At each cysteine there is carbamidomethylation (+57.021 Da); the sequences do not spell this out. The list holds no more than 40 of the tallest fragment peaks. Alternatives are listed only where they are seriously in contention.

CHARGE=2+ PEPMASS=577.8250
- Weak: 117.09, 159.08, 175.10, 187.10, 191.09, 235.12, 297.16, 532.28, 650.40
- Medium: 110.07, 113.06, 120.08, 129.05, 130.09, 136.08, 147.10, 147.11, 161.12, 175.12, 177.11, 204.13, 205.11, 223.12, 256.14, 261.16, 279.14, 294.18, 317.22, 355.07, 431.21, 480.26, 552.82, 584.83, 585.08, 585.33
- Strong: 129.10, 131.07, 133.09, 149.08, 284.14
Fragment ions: no assignments
Top hit: none found
Neutral mass: 1153.635 Da

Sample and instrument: The origin of the sample is Drosophila melanogaster. Conditions of this sample: material: ovary; genotype: transgenic Zucchini-TurboID; treatment: bait: Zucchini-TurboID; extract: streptavidin-enriched biotinylated peptides. Digestion of the proteins employed trypsin. MS instrument: Orbitrap Eclipse | fragmentation: HCD.